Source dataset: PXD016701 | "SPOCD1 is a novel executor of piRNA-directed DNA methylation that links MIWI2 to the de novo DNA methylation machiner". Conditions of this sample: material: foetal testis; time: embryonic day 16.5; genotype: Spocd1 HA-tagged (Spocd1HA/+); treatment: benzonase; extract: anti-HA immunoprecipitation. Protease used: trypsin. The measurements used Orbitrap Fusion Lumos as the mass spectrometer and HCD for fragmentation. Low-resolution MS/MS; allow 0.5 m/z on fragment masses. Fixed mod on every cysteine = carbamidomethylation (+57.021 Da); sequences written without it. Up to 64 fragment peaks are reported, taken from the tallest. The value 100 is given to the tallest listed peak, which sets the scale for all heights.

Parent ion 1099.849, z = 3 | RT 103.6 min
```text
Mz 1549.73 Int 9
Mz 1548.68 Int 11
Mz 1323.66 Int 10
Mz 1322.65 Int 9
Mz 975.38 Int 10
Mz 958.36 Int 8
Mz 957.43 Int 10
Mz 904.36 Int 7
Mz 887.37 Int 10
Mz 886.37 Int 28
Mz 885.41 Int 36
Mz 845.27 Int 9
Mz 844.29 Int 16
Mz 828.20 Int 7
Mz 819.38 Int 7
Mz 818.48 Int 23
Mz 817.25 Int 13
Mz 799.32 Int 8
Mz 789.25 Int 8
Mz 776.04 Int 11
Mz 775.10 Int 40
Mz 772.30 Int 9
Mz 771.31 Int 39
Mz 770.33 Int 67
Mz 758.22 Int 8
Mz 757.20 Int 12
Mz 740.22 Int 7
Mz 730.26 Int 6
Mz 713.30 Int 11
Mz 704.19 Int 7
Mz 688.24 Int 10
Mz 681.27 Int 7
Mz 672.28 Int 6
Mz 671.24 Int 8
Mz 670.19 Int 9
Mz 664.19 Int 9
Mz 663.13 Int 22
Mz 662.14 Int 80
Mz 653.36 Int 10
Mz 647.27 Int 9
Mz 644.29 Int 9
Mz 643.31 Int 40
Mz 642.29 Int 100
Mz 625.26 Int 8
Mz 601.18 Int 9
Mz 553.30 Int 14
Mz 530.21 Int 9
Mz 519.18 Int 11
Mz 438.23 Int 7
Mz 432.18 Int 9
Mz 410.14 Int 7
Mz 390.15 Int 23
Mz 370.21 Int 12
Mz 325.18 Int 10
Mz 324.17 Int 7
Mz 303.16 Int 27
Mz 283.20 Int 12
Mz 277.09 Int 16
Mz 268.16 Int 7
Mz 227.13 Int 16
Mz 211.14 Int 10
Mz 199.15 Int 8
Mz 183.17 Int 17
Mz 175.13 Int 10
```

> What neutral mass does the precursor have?
The calculation (m/z − 1.00728) × 3 returns 3296.525 Da.

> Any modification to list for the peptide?
Yes. Present: oxidation on M1.

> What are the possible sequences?
* M(ox)ELEQGLSAPANSCASSPEPLGGLDGAPLEQR (99%)

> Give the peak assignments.
* 175.13 = y(1)+
* 303.16 = y(2)+
* 432.18 = y(3)+
* 642.29 = y(5)+
* 713.30 = y(6)+
* 770.33 = y(7)+
* 885.41 = y(8)+
* 1322.65 = y(13)+
* 662.14 = y(13)++
* 1548.68 = y(15)+
* 775.10 = y(15)++
* 818.48 = y(16)++
* 277.09 = b(2)+
* 390.15 = b(3)+
* 519.18 = b(4)+
* 647.27 = b(5)+
* 324.17 = b(5)++
* 704.19 = b(6)+
* 817.25 = b(7)+
* 904.36 = b(8)+
* 975.38 = b(9)+
* 625.26 = y(5)-NH3+
* 799.32 = b(7)-H2O+
* 957.43 = b(9)-H2O+
* 789.25 = a(7)+
* 643.31 = y(5)+ iso1
* 771.31 = y(7)+ iso1
* 1549.73 = y(15)+ iso1

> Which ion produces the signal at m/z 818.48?
m/z 818.48 is labelled y(16)++, which refers to the last 16 residues (SPEPLGGLDGAPLEQR), charge 2+.